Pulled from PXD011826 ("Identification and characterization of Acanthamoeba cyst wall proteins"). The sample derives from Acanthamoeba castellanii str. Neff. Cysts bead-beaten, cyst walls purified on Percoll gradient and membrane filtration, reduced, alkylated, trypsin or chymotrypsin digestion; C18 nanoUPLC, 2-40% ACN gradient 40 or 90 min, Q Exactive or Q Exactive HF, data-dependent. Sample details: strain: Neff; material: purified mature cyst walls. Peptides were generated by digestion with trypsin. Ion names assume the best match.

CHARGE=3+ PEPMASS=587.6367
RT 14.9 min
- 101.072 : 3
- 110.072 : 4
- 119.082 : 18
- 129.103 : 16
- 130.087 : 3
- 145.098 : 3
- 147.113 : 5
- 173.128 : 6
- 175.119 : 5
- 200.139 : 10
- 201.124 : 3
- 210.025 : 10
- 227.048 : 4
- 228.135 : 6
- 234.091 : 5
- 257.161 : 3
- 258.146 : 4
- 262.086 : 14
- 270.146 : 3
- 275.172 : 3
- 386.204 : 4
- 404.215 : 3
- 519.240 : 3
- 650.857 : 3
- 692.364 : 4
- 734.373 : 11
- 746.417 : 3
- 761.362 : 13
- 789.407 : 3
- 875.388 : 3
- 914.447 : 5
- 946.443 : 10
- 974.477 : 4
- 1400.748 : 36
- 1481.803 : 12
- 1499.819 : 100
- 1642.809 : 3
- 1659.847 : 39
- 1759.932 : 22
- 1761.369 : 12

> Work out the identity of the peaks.
101.072 is immonium Q | 129.103 is y1-H2O | 130.087 is y1-NH3 | 147.113 is y1 | 173.128 is VT-CO internal | 201.124 is VT internal | 234.091 is a2 | 257.161 is y2-H2O | 258.146 is y2-NH3 | 262.086 is b2 | 275.172 is y2 | 386.204 is y3-H2O | 404.215 is y3 | 519.240 is y4 | 692.364 is y13-NH3(2+) | 734.373 is y6 | 914.447 is b9 | 1400.748 is y13 | 1481.803 is y14-H2O | 1499.819 is y14 | 1642.809 is y15-NH3 | 1659.847 is y15

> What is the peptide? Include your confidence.
TC(cam)VTRPGAALSKDEQK
Confidence: 99%
Also possible: none in contention

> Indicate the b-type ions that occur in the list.
b2 and b9.

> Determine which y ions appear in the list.
y1, y2, y3, y4, y6, y13, y14 and y15.